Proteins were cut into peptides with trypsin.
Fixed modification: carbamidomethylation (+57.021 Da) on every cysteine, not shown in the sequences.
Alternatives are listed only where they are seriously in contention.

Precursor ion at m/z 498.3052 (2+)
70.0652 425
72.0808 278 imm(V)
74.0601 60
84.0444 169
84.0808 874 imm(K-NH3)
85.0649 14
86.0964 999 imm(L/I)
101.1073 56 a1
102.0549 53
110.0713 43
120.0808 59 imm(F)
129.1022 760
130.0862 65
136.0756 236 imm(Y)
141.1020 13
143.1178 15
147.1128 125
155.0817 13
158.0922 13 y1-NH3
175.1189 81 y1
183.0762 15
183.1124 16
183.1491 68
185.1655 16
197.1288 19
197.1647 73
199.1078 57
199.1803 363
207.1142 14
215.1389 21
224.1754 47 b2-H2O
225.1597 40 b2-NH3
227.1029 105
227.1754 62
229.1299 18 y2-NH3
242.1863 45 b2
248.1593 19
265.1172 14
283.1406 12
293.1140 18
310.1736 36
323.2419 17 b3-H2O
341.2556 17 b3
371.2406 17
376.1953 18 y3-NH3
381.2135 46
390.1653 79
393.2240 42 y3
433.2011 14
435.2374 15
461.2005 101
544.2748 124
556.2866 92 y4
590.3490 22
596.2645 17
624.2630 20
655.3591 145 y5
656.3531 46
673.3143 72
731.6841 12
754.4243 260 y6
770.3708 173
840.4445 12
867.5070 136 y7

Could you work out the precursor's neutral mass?
(m/z − 1.00728) × 2 = 994.596 Da.

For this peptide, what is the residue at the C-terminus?
R, arginine.

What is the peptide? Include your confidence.
* KLVVYFAR 0.99

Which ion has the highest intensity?
m/z 86.0964 is due to imm(L/I), that is, the immonium ion of leucine or isoleucine.

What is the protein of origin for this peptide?
Chromosomal replication initiator protein DnaA (dnaA, O26057, Helicobacter pylori), residues 384 to 391.